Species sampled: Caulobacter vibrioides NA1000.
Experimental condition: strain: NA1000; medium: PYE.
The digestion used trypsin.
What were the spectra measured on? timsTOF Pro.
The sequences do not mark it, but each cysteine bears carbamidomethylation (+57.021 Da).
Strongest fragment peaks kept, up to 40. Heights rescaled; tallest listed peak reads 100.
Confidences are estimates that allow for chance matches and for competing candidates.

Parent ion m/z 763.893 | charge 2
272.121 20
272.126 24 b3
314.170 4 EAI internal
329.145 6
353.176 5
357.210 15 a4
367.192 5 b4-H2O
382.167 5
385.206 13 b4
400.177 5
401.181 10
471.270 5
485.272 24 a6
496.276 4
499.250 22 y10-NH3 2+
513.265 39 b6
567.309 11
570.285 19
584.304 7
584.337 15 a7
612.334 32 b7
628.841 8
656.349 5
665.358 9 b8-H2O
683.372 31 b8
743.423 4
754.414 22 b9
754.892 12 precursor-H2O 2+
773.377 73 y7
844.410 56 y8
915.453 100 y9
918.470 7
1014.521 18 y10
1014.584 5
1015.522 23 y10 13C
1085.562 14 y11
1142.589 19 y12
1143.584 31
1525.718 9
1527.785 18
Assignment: AEAIGAVAAPTDVADR (prob. 0.90)
Mods: none; Elemental formula: C64H107N19O24; Calculated monoisotopic mass: 1525.7736 Da; Share of listed intensity explained: 75%; Cleavages seen: 7 of 15; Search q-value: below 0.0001; Source protein: Short chain dehydrogenase (CCNA_03799, A0A0H3CG21); Position in protein: 79-94; Taxon: Caulobacter vibrioides; Neutral mass: 1525.771 Da; Cleavage: one end was not made by the enzyme; Stretches of unproven order: A1-A3, P10-R16